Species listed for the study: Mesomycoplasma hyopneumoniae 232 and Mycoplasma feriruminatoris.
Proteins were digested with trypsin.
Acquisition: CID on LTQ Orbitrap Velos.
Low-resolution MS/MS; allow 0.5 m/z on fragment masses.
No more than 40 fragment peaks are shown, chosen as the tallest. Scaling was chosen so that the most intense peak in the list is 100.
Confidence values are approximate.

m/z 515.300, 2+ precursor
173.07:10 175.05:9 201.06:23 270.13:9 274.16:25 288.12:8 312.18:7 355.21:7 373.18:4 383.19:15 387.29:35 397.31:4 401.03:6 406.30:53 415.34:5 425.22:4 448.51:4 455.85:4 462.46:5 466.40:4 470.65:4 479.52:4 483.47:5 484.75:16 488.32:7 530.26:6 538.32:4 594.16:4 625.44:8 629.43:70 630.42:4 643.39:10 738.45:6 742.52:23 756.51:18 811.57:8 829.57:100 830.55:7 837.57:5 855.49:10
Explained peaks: a2 173.07, y1 175.05, b2 201.06, b3-H2O 270.13, y2 274.16, b3 288.12, a4 373.18, b4-H2O 383.19, y3 387.29, y7-H2O(2+) 406.30, y7(2+) 415.34, b5 530.26, b6-H2O 625.44, y5 629.43, y5 iso1 630.42, b6 643.39, b7-H2O 738.45, y6 742.52, b7 756.51, y7-H2O 811.57, y7 829.57, y7 iso1 830.55, b8-H2O 837.57, b8 855.49
Candidate: AESLEILVR
Conf.: very high, 99%
PTMs: none
Calculated mass: 1028.5866 Da
Intensity explained: 84%
Bonds covered: 7 of 8
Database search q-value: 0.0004
Protein match: ATPase dynein-related AAA domain-containing protein (mhp696, Q5ZZL2)
Taxon: Mesomycoplasma hyopneumoniae
Neutral mass: 1028.585 Da